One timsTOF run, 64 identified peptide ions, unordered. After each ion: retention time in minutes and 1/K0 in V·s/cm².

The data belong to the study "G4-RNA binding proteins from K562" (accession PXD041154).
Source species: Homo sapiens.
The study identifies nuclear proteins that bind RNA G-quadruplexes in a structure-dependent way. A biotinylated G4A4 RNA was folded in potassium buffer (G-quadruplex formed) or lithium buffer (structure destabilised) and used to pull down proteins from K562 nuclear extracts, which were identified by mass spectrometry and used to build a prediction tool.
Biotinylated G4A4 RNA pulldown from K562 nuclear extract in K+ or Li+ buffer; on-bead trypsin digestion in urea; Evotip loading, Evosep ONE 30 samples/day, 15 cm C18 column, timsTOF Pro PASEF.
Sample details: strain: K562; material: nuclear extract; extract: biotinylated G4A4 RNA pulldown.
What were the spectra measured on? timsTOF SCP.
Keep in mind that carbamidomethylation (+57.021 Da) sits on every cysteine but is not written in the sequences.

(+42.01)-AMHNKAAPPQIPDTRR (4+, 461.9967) RT 14.4 min; 1/K0 = 0.780
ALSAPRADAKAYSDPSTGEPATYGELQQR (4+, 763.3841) RT 19.7 min; 1/K0 = 1.016
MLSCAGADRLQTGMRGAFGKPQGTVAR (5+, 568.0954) RT 21.2 min; 1/K0 = 0.918
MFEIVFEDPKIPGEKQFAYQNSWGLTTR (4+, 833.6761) RT 38.8 min; 1/K0 = 1.020
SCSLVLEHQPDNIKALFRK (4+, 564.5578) RT 25.4 min; 1/K0 = 0.818
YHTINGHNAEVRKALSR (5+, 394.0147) RT 11.9 min; 1/K0 = 0.713
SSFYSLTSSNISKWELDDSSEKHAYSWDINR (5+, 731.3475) RT 33.2 min; 1/K0 = 0.981
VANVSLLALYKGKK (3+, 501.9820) RT 23.2 min; 1/K0 = 0.778
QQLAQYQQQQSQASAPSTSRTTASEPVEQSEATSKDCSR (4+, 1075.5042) RT 15.1 min; 1/K0 = 1.102
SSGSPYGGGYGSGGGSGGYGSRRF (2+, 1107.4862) RT 18.0 min; 1/K0 = 1.196
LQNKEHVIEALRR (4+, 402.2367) RT 13.5 min; 1/K0 = 0.740
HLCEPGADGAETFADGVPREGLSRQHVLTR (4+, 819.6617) RT 21.7 min; 1/K0 = 1.026
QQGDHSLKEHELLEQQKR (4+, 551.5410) RT 11.2 min; 1/K0 = 0.841
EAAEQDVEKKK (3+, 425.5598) RT 5.3 min; 1/K0 = 0.663
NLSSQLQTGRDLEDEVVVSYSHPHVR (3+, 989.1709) RT 29.5 min; 1/K0 = 1.158
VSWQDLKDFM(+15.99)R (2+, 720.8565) RT 28.8 min; 1/K0 = 1.024
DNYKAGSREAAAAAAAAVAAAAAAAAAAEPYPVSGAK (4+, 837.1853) RT 40.9 min; 1/K0 = 1.123
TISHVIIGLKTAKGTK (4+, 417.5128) RT 15.3 min; 1/K0 = 0.743
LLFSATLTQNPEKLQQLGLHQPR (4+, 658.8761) RT 30.8 min; 1/K0 = 0.925
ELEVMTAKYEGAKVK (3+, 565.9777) RT 17.7 min; 1/K0 = 0.864
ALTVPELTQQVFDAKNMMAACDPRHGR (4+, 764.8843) RT 34.9 min; 1/K0 = 0.976
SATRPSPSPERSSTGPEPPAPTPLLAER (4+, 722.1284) RT 19.3 min; 1/K0 = 0.911
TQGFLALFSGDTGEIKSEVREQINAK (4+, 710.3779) RT 37.0 min; 1/K0 = 0.981
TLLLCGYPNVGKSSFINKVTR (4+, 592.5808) RT 28.5 min; 1/K0 = 0.888
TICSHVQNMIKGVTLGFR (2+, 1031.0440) RT 32.8 min; 1/K0 = 1.214
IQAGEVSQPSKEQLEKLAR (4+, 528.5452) RT 19.7 min; 1/K0 = 0.828
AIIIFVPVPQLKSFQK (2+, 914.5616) RT 38.5 min; 1/K0 = 1.172
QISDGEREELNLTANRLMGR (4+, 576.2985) RT 28.3 min; 1/K0 = 0.857
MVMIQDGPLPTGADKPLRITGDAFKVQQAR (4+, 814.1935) RT 28.8 min; 1/K0 = 1.006
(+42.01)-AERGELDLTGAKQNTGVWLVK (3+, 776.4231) RT 30.1 min; 1/K0 = 0.973
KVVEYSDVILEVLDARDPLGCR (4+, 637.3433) RT 41.8 min; 1/K0 = 0.858
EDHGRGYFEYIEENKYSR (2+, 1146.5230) RT 22.0 min; 1/K0 = 1.199
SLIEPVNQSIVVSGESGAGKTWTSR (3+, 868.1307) RT 28.1 min; 1/K0 = 1.089
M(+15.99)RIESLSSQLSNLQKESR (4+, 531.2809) RT 23.1 min; 1/K0 = 0.837
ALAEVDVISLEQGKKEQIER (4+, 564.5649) RT 24.3 min; 1/K0 = 0.854
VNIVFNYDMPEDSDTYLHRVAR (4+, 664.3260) RT 30.5 min; 1/K0 = 0.910
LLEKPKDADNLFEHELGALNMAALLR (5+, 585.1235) RT 41.5 min; 1/K0 = 0.880
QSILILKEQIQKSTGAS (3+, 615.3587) RT 26.4 min; 1/K0 = 0.876
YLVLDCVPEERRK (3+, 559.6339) RT 19.9 min; 1/K0 = 0.784
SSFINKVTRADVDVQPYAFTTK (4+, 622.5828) RT 27.5 min; 1/K0 = 0.927
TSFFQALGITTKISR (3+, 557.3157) RT 35.8 min; 1/K0 = 0.855
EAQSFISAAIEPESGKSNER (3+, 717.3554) RT 24.4 min; 1/K0 = 0.945
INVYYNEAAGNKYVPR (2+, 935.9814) RT 21.6 min; 1/K0 = 1.139
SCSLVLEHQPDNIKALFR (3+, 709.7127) RT 28.6 min; 1/K0 = 0.950
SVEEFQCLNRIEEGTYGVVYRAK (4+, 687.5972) RT 32.0 min; 1/K0 = 0.927
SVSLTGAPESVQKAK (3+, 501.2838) RT 15.1 min; 1/K0 = 0.814
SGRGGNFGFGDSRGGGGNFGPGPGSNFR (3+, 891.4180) RT 22.4 min; 1/K0 = 0.949
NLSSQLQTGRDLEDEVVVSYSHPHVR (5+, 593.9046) RT 29.5 min; 1/K0 = 0.852
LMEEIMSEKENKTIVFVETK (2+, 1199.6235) RT 27.3 min; 1/K0 = 1.243
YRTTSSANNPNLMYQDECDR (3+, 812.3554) RT 17.1 min; 1/K0 = 0.913
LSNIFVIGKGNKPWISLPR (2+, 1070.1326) RT 33.1 min; 1/K0 = 1.280
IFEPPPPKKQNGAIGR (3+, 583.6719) RT 13.4 min; 1/K0 = 0.842
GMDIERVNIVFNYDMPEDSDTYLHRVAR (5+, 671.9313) RT 32.9 min; 1/K0 = 0.935
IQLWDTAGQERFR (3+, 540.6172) RT 27.0 min; 1/K0 = 0.820
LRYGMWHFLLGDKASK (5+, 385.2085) RT 29.4 min; 1/K0 = 0.736
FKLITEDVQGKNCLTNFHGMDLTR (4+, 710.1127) RT 28.8 min; 1/K0 = 0.955
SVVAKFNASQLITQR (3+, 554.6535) RT 25.1 min; 1/K0 = 0.843
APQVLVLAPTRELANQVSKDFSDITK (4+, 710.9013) RT 41.0 min; 1/K0 = 0.957
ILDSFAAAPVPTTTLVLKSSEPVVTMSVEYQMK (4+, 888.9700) RT 41.9 min; 1/K0 = 1.149
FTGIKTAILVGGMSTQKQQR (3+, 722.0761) RT 23.3 min; 1/K0 = 1.026
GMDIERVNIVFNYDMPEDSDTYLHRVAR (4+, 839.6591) RT 32.9 min; 1/K0 = 0.975
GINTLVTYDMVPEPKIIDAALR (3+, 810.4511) RT 38.9 min; 1/K0 = 0.930
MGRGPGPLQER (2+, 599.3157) RT 12.2 min; 1/K0 = 0.891
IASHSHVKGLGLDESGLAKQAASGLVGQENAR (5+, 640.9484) RT 22.9 min; 1/K0 = 0.948